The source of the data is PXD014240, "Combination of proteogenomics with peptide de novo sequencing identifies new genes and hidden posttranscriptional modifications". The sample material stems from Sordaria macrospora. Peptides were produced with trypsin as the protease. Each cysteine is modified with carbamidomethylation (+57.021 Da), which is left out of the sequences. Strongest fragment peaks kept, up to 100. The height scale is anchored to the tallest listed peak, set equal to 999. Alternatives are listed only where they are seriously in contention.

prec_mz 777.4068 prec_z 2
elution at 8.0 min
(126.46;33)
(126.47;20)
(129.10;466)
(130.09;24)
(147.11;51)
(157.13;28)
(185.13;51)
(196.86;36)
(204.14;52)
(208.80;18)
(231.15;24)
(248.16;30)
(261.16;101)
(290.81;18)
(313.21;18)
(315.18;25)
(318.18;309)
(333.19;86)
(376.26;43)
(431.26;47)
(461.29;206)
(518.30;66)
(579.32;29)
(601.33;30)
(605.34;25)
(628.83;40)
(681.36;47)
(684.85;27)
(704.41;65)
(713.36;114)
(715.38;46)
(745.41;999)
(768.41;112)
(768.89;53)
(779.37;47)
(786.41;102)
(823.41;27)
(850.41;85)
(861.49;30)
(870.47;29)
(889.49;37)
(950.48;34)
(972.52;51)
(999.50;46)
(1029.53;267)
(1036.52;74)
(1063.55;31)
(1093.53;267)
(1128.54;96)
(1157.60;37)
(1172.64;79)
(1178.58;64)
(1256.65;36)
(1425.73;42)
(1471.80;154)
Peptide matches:
1. KGFKGSVANM[Oxidation]SLGGGK - 0.99
Mods: oxidation on M10
Formula: C66H112N20O21S
Calculated mass: 1552.8032 Da
Precursor mass error: -2.6 ppm
Bond coverage: 14 of 15
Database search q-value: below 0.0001
Organism: Sordaria macrospora
Peak assignments: {"147.11": "y1 +K", "204.14": "y2 +G", "261.16": "y3 +G", "318.18": "y4 +G", "431.26": "y5 +L", "518.30": "y6 +S", "779.37": "y8 +NM[Oxidation]", "850.41": "y9 +A", "1093.53": "y12 +GSV", "684.85": "y14^2+ +FK", "1425.73": "y15 +G", "713.36": "y15^2+", "333.19": "b3 +KGF", "461.29": "b4 +K", "605.34": "b6 +GS", "704.41": "b7 +V", "889.49": "b9 +AN", "1036.52": "b10 +M[Oxidation]", "129.10": "y1-H2O", "130.09": "y1-NH3", "601.33": "y7-CH4SO", "715.38": "y8-CH4SO", "786.41": "y9-CH4SO", "972.52": "y11-CH4SO", "1029.53": "y12-CH4SO", "681.36": "y15-CH4SO^2+", "315.18": "b3-H2O", "861.49": "a9", "745.41": "prec-CH4SO^2+", "768.41": "prec-H2O^2+", "768.89": "prec-NH3^2+"}